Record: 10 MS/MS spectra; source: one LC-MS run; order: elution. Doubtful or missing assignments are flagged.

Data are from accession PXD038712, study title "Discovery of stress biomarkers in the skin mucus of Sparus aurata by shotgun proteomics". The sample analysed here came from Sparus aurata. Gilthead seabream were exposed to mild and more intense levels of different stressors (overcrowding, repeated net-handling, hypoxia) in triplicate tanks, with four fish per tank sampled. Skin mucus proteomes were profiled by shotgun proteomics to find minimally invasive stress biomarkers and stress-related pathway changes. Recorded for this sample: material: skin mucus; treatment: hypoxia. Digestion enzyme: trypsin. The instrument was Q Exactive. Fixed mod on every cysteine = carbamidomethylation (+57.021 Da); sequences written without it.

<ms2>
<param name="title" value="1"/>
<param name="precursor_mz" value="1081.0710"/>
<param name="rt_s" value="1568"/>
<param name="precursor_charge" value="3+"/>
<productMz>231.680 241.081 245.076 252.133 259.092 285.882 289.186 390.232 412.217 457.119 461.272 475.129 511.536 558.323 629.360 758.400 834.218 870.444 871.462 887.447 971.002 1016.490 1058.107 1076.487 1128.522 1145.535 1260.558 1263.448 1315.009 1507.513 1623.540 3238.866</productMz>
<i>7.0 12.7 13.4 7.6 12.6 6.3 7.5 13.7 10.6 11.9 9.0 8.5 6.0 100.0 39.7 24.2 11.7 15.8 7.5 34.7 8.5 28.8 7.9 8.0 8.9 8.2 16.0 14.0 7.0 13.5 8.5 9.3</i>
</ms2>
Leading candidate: AKEESEEDDDDEDDEDDDEEEEAPATAAK - probable
Precursor error: +1.3 ppm; Neutral mass: 3240.191 Da
Peak annotations: 241.081 (int(EE-H2O)); 245.076 (int(ED)); 259.092 (int(EE)); 289.186 (y3); 390.232 (y4); 412.217 (int(PATAA)); 461.272 (y5); 475.129 (int(EDDD)); 558.323 (y6); 629.360 (y7); 758.400 (y8); 887.447 (y9); 1016.490 (y10); 1145.535 (y11); 1260.558 (y12); 1263.448 (b11); 1507.513 (b13)

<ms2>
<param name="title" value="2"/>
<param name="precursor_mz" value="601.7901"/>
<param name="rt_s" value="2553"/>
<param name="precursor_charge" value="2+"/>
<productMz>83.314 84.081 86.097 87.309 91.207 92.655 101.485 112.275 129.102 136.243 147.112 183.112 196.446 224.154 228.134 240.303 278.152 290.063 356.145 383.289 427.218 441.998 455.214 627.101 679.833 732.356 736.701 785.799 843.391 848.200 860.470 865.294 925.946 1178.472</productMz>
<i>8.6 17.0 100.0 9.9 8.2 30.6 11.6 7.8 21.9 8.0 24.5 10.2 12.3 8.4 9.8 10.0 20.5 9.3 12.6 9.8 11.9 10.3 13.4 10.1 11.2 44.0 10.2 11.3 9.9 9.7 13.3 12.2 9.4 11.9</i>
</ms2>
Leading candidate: GGLNEPEEVMK - probable
Precursor error: +0.6 ppm; Neutral mass: 1201.566 Da
Peak annotations: 84.081 (imm. K-NH3); 86.097 (imm. L/I); 129.102 (y1-H2O); 147.112 (y1); 228.134 (b3); 278.152 (y2); 356.145 (int(EPE)); 455.214 (int(PEEV)); 732.356 (y6); 843.391 (y7-H2O)

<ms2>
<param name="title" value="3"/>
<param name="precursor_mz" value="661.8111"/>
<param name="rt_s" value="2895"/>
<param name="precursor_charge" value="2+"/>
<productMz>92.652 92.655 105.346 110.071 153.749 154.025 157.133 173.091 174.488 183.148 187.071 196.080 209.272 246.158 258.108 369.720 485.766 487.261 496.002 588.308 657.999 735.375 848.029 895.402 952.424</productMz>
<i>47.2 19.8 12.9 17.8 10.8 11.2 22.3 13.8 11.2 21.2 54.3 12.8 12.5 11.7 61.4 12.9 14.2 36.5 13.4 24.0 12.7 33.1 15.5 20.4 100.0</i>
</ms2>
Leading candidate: GEAIGCFTPQSR - secure
Precursor error: -0.6 ppm; Neutral mass: 1321.608 Da
Peak annotations: 187.071 (b2); 258.108 (b3); 487.261 (y4); 588.308 (y5); 735.375 (y6); 895.402 (y7); 952.424 (y8)

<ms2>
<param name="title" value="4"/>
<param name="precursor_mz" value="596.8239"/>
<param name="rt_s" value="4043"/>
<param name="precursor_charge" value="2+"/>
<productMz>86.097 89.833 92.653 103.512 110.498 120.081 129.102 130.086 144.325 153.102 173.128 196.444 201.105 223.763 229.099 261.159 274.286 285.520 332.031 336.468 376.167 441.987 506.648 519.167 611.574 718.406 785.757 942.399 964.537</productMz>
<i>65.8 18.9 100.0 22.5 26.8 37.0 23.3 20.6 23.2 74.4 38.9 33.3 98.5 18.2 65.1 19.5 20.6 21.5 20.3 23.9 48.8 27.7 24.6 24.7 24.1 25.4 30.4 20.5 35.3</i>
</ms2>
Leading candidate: PMFVVSTNVAK - probable
Precursor error: +0.9 ppm; Neutral mass: 1191.633 Da
Peak annotations: 120.081 (imm. F); 129.102 (y1-H2O); 130.086 (y1-NH3); 201.105 (a2); 229.099 (b2); 376.167 (b3); 718.406 (y7); 964.537 (y9)

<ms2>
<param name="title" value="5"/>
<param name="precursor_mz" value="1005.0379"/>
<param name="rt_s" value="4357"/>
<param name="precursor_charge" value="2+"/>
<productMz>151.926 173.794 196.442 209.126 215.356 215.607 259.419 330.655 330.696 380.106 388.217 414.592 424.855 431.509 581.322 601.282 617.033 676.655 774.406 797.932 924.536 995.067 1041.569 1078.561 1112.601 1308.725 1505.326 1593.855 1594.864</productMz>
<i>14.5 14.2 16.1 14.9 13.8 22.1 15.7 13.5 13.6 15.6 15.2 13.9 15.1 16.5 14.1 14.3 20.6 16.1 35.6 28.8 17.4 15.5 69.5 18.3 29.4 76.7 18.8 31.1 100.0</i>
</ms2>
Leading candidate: GSASLPTSPVAPVAPSSAVASR - uncertain
Neutral mass: 2008.061 Da
Peak annotations: 774.406 (y8); 1041.569 (y11); 1112.601 (y12); 1308.725 (y14); 1593.855 (y17)

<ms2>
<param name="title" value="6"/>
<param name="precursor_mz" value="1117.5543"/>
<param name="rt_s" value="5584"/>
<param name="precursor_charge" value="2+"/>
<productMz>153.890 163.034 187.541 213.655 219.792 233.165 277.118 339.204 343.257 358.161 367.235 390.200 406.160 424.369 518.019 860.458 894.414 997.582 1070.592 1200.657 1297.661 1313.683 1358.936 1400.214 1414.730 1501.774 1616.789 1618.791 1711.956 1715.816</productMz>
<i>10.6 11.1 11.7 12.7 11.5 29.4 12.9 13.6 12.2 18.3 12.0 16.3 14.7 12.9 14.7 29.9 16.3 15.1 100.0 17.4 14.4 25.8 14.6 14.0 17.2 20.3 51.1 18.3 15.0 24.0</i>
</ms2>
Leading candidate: IFEEVDSTNEPLGSNSIQVR - probable
Precursor error: +3.5 ppm; Neutral mass: 2233.094 Da
Peak annotations: 233.165 (a2); 277.118 (int(FE)); 358.161 (int(EEV)); 390.200 (b3); 406.160 (int(FEE)); 860.458 (y8); 1070.592 (y10); 1313.683 (y12); 1414.730 (y13); 1501.774 (y14); 1616.789 (y15)

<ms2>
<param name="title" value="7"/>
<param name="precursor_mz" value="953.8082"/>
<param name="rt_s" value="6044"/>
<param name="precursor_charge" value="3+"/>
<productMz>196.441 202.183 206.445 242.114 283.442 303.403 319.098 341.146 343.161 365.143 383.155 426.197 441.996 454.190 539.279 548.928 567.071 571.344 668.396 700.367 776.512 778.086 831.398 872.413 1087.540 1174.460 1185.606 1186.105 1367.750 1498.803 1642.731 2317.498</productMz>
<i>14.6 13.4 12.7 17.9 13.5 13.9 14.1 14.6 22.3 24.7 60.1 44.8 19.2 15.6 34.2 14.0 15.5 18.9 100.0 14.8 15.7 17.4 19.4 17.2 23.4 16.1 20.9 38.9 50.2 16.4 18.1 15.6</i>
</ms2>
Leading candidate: ETSTAPVNDLFADMPASSTQKPPVIDK - uncertain
Neutral mass: 2858.403 Da
Peak annotations: 343.161 (int(NDL)); 426.197 (int(PVND)); 539.279 (int(PVNDL)); 571.344 (y5); 668.396 (y6); 1087.540 (y20++); 1185.606 (y22++); 1186.105 (y22++ iso1); 1367.750 (y13); 1498.803 (y14); 1642.731 (b16-H2O)

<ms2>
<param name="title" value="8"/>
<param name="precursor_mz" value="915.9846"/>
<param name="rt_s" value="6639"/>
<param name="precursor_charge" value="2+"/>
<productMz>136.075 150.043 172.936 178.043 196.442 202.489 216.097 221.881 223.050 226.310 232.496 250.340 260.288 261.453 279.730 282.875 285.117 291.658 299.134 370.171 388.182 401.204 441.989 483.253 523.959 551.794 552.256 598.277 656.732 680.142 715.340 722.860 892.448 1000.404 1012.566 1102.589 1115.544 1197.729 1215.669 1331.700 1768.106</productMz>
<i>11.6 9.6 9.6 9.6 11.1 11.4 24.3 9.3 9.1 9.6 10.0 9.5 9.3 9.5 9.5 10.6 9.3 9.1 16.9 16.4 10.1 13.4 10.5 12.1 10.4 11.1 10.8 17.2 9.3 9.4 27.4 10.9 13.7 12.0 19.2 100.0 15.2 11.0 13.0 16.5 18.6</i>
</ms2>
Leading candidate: SQTALDIPLDQNFIQK - probable
Precursor error: +1.3 ppm; Neutral mass: 1829.955 Da
Peak annotations: 216.097 (b2); 299.134 (b3-H2O); 370.171 (b4-H2O); 388.182 (b4); 401.204 (int(TALD)); 483.253 (b5-H2O); 551.794 (y9++); 598.277 (b6-H2O); 715.340 (int(PLDQNF)); 892.448 (y7); 1102.589 (y9); 1215.669 (y10)

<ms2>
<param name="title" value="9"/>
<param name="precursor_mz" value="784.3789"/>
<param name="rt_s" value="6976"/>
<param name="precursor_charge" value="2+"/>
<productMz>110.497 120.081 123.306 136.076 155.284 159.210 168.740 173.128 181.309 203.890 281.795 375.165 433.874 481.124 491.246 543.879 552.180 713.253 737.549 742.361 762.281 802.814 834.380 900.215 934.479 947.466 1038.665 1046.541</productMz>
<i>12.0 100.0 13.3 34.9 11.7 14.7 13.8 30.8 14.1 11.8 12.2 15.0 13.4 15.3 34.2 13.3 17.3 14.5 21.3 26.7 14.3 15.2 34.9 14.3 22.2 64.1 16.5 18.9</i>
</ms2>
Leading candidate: SGFTEVLDEVAASDK - probable
Precursor error: +1.2 ppm; Neutral mass: 1566.743 Da
Peak annotations: 120.081 (imm. F); 375.165 (b4-H2O); 491.246 (y5); 834.380 (y8); 947.466 (y9); 1046.541 (y10)

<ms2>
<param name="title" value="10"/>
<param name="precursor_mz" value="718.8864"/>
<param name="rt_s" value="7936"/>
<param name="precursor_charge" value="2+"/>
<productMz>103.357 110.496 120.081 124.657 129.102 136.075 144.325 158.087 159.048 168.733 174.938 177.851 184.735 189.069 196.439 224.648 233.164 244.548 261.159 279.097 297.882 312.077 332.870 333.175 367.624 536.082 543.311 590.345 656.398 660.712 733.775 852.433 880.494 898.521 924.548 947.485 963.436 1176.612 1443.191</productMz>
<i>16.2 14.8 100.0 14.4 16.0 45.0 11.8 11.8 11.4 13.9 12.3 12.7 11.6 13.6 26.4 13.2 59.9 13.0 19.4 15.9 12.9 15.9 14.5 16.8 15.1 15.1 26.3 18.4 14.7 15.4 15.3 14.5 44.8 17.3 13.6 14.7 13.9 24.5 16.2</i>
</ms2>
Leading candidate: FLYDLELPIADK - probable
Precursor error: -1.1 ppm; Neutral mass: 1435.758 Da
Peak annotations: 120.081 (imm. F); 129.102 (y1-H2O); 136.075 (imm. Y); 233.164 (a2); 261.159 (b2); 279.097 (int(YD)); 333.175 (y3); 543.311 (y5); 656.398 (y6); 898.521 (y8); 1176.612 (y10)